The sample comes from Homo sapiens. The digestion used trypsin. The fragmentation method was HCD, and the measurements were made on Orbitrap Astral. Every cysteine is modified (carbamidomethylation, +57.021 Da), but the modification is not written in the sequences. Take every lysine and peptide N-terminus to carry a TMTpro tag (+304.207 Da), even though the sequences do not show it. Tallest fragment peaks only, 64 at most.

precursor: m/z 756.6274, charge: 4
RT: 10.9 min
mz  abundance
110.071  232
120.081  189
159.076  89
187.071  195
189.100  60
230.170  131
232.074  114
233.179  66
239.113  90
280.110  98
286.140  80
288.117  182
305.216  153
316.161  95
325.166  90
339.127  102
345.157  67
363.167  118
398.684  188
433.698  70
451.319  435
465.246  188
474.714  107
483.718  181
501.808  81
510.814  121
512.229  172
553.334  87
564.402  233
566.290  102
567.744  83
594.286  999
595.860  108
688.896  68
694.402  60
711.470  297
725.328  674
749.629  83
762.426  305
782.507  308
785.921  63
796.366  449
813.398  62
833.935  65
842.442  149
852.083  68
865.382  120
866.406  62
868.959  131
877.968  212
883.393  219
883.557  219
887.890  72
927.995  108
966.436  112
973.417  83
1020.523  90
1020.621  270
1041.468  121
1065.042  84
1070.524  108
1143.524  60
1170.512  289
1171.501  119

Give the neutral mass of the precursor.
Result 3022.480 Da; calc: (m/z − 1.00728) × 4.

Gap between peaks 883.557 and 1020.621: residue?
Gap 137.064: histidine (H), residue mass 137.059.

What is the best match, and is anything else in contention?
1. CEMASTGEVACFGEGIHTAFLK, probability 99%

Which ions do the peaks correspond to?
| m/z | ion |
|---|---|
| 110.071 | immonium H |
| 120.081 | immonium F |
| 159.076 | internal AS |
| 187.071 | internal GE |
| 232.074 | internal AC |
| 239.113 | internal HT |
| 286.140 | internal GEV |
| 288.117 | internal TGE |
| 305.216 | tag ion |
| 451.319 | y1 |
| 465.246 | b1 |
| 501.808 | y6-H2O^2 |
| 510.814 | y6^2 |
| 564.402 | y2 |
| 566.290 | a2 |
| 594.286 | b2 |
| 595.860 | y8^2 |
| 688.896 | y10^2 |
| 711.470 | y3 |
| 725.328 | b3 |
| 762.426 | y11^2 |
| 782.507 | y4 |
| 796.366 | b4 |
| 833.935 | y12-NH3^2 |
| 842.442 | y12^2 |
| 865.382 | b5-H2O |
| 868.959 | y13-H2O^2 |
| 877.968 | y13^2 |
| 883.393 | b5 |
| 883.557 | y5 |
| 966.436 | b6-H2O |
| 1020.523 | y16^2 |
| 1020.621 | y6 |
| 1041.468 | b7 |
| 1170.512 | b8 |

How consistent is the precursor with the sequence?
Error in ppm: -1.4 (calculated m/z 756.6285).